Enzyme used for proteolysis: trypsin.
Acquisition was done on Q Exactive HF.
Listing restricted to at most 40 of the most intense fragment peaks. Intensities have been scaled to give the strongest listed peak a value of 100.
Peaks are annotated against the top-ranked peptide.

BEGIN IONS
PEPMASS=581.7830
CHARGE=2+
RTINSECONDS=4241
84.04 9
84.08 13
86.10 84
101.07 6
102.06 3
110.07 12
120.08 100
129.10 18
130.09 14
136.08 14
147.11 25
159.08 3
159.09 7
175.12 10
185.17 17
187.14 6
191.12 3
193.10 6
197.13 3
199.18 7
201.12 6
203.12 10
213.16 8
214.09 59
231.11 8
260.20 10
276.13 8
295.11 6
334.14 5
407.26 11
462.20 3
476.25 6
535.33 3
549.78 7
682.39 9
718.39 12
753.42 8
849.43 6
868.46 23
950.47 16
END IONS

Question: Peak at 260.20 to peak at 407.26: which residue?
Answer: The separation is 147.06, consistent with phenylalanine (F) at residue mass 147.07.

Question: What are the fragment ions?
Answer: 147.11 -> y1, 260.20 -> y2, 407.26 -> y3, 535.33 -> y4, 682.39 -> y5, 753.42 -> y6, 868.46 -> y7, 295.11 -> b2, 129.10 -> y1-H2O, 130.09 -> y1-NH3, 231.11 -> b2-CH4SO, 549.78 -> parent-CH4SO 2+, 276.13 -> FQ internal, 334.14 -> DAF internal, 462.20 -> DAFQ internal, 84.04 -> immonium Q-NH3, 84.08 -> immonium K-NH3, 86.10 -> immonium L/I, 101.07 -> immonium Q, 120.08 -> immonium F

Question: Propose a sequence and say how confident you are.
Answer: FM[Oxidation]DAFQFIK (near certain, 99%)

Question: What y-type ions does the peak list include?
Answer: y1, y2, y3, y4, y5, y6 and y7.